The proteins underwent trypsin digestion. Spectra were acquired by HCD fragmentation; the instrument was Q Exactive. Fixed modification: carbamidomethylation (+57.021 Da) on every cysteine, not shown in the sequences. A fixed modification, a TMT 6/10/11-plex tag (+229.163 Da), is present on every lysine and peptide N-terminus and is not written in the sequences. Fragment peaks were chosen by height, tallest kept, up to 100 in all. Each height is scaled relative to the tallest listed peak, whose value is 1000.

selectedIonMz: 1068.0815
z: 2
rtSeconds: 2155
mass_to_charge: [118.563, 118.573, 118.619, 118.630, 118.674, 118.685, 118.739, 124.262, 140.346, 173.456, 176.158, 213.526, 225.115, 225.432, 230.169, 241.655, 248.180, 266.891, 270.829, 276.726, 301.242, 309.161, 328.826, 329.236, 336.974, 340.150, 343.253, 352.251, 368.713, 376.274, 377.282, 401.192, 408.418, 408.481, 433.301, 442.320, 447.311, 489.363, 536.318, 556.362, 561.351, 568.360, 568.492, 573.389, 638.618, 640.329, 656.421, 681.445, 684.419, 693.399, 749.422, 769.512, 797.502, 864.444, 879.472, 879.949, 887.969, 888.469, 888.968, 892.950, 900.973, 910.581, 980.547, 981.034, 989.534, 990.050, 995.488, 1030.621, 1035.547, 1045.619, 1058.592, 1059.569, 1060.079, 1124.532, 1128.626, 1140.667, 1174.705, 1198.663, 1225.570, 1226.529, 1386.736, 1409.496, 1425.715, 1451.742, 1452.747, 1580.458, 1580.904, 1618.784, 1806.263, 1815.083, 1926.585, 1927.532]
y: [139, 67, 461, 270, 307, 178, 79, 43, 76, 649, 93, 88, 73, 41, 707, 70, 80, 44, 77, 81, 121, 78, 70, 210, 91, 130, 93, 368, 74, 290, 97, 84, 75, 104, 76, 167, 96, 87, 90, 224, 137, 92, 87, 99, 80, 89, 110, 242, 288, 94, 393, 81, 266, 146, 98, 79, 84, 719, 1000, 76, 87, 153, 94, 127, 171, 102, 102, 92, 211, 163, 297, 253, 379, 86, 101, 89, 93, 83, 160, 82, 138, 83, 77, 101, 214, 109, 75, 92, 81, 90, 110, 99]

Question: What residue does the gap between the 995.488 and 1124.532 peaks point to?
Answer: The distance between the peaks is 129.044, which fits the residue mass of glutamate (E), 129.043.

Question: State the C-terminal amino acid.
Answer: It is lysine (K).

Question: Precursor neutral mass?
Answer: 2134.148 Da, obtained as 2 × (m/z − 1.00728).

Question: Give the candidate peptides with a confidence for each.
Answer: VLNQLLTEMDGMNAK, 0.99

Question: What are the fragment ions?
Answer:
* 230.169 = tag ion
* 301.242 = a1
* 329.236 = b1
* 376.274 = y1
* 442.320 = b2
* 447.311 = y2
* 556.362 = b3
* 561.351 = y3
* 656.421 = a4
* 684.419 = b4
* 749.422 = y5
* 769.512 = a5
* 797.502 = b5
* 864.444 = y6
* 910.581 = b6
* 995.488 = y7
* 1059.569 = parent-NH3++
* 1060.079 = parent-NH3++ iso1
* 1124.532 = y8
* 1140.667 = b8
* 1225.570 = y9
* 1386.736 = b10
* 1451.742 = y11

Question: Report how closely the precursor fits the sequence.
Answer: By calculation the m/z is 1068.0839, which means an error of -2.2 ppm.

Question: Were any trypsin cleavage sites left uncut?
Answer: No missed sites.